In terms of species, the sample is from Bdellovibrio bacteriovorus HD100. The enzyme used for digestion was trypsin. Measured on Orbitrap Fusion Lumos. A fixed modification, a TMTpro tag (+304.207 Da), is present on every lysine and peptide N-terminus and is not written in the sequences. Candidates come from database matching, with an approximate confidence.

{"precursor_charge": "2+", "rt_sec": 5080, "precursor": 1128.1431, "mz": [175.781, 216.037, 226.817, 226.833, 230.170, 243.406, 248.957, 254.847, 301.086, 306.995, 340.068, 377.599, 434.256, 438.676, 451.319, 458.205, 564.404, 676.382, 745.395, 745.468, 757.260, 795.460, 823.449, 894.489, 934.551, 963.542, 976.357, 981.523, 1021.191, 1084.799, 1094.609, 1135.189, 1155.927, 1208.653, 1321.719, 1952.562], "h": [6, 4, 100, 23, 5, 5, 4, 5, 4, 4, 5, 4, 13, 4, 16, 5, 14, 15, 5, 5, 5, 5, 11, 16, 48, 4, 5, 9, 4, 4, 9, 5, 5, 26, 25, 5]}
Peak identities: {"b1": 434.26, "y1": 451.32, "y2": 564.40, "b3": 676.38, "a4": 795.46, "b4": 823.45, "b5": 894.49, "y6": 934.55, "b6": 981.52, "b7": 1094.61, "b8": 1208.65, "b9": 1321.72}
Sequence: EIEFASLNIPASDIK (0.99)
Modified residues: only the fixed ones
Precursor mass error: +0.5 ppm
Backbone bonds with an ion: 10 of 14
Source protein: Electron transfer flavoprotein subunit beta (etfB, Q6MRQ2)
Protein positions: 203-217
Residues whose order the peaks leave open: I2-E3, P10-D13